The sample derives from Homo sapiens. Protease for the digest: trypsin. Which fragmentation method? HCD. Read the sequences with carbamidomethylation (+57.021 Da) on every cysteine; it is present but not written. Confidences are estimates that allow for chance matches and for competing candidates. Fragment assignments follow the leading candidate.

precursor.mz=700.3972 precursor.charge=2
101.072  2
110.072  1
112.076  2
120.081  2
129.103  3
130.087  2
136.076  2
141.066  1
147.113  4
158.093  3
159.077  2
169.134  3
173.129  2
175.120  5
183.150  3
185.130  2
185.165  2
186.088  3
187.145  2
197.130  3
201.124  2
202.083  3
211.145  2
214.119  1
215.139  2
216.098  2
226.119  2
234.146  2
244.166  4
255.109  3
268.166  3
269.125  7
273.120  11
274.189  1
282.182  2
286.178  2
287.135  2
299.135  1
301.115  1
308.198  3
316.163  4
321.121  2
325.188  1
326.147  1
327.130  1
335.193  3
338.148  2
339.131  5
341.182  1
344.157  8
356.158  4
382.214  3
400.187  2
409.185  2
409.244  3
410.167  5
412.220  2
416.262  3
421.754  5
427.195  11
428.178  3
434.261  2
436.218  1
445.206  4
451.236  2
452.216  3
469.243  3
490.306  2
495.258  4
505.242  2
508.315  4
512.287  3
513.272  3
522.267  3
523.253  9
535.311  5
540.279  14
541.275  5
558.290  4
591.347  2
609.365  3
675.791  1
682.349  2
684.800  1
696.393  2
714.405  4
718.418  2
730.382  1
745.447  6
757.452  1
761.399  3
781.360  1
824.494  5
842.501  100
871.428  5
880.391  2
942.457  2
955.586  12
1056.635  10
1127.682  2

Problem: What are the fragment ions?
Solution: y1 (147.11), y2 (234.15), y3 (335.19), y4 (434.26), y5 (535.31), y7 (745.45), y8 (842.50), y8++ (421.75), y9 (955.59), y10 (1056.64), b2 (159.08), b3 (273.12), b4 (344.16), b5 (445.21), b6 (558.29), y1-H2O (129.10), y1-NH3 (130.09), y8-H2O (824.49), b2-H2O (141.07), b3-H2O (255.11), b4-H2O (326.15), b4-NH3 (327.13), b5-H2O (427.20), b5-NH3 (428.18), b6-H2O (540.28), a4 (316.16), int(NA-CO) (158.09), int(TV-CO) (173.13), int(LP-CO) (183.15), int(NA) (186.09), int(TL-CO) (187.15), int(TL-H2O) (197.13), int(TV) (201.12), int(SN) (202.08), int(LP) (211.15), int(TL) (215.14), int(ATL-H2O) (268.17), int(NAT-H2O) (269.13), int(ATL) (286.18), int(NAT) (287.14), int(LPP) (308.20), int(TLPP) (409.24), int(PPITV) (508.32), int(PPITVT) (609.37)

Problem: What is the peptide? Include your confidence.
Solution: ASNATLPPITVTSK
Posterior probability: 0.99

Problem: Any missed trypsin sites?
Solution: Count: 0.